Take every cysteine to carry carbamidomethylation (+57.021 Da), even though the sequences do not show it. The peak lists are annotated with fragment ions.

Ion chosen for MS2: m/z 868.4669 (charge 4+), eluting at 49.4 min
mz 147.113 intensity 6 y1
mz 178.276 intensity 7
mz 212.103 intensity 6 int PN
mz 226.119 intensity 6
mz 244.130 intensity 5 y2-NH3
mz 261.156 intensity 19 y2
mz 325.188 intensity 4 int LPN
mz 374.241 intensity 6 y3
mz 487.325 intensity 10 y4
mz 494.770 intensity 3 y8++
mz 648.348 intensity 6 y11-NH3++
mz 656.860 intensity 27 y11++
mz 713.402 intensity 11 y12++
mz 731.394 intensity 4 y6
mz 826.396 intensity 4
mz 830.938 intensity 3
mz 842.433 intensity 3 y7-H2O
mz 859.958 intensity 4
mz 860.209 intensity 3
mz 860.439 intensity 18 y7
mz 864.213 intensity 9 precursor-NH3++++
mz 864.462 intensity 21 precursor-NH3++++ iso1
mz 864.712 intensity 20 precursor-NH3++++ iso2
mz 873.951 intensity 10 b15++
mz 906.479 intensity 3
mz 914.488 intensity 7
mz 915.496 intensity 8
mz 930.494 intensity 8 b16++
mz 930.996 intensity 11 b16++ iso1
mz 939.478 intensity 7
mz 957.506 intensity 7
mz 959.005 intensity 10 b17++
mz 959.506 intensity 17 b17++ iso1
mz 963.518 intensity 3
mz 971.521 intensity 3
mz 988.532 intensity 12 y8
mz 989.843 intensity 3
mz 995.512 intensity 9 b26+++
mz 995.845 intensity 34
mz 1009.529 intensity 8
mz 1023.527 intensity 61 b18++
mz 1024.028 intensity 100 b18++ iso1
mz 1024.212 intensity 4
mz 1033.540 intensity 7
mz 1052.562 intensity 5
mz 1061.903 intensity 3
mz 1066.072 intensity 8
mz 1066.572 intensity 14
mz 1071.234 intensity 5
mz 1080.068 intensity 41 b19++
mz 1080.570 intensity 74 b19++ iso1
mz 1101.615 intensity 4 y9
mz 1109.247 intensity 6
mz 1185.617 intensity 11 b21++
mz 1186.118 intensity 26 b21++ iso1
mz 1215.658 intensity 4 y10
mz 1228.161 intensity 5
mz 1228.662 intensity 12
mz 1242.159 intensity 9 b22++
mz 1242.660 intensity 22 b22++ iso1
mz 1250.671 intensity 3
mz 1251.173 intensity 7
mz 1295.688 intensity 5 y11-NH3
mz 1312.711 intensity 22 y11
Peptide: FSPVEQRLRTTIACSLGELPNLKEEDILNK (very strong)
Chemical formula: C151H252N42O49S; Calculated mass: 3469.8239 Da; Precursor mass error: +4.2 ppm; Matched intensity: 77%; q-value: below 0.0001; From protein: HAUS augmin-like complex subunit 6 (HAUS6, Q7Z4H7); Location: 913-942; Order not shown by the fragments: F1-S15, E25-D26

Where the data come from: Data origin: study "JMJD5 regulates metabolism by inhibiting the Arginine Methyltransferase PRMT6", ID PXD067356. The study covers Homo sapiens and Mus musculus. Conditions of this sample: genotype: JMJD5 wild type. For digestion, trypsin was used. Fragmentation by HCD; spectra measured on Orbitrap Fusion Lumos.